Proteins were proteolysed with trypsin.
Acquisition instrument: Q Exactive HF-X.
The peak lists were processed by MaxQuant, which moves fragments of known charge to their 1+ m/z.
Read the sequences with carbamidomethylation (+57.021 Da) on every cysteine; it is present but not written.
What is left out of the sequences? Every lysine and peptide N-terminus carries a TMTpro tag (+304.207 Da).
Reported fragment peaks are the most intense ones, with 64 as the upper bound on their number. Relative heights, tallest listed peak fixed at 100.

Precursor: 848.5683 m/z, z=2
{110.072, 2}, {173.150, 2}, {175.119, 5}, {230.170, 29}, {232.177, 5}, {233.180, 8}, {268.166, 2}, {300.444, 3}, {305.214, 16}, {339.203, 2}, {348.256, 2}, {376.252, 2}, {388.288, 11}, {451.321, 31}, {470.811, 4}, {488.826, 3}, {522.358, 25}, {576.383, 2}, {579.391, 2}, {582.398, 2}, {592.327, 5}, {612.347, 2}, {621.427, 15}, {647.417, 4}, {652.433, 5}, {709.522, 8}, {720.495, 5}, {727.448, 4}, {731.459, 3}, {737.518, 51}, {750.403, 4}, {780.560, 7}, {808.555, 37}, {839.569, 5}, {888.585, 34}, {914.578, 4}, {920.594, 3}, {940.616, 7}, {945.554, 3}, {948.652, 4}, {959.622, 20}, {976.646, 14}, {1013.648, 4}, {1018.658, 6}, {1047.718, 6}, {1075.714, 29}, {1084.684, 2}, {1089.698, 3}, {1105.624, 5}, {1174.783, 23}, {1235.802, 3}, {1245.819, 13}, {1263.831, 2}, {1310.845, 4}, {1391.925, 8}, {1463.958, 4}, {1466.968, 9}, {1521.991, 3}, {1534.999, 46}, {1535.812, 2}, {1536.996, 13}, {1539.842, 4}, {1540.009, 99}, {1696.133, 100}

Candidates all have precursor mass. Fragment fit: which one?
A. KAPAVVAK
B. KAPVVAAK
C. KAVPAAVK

Option A: KAPAVVAK. b and y ions matched to peaks: 13 for A, 8 for B and 8 for C.

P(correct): 0.99
Labelled peaks: PAV internal = 268.166 | cleaved tag = 305.214 | APAV internal = 339.203 | y1 = 451.321 | b4++ = 488.826 | y2 = 522.358 | y3 = 621.427 | a1 = 709.522 | y4 = 720.495 | b1 = 737.518 | a2 = 780.560 | b2 = 808.555 | precursor-H2O++ = 839.569 | y6 = 888.585 | a4 = 948.652 | y7 = 959.622 | b4 = 976.646 | a5 = 1047.718 | b5 = 1075.714 | b6 = 1174.783 | b7 = 1245.819 | precursor = 1696.133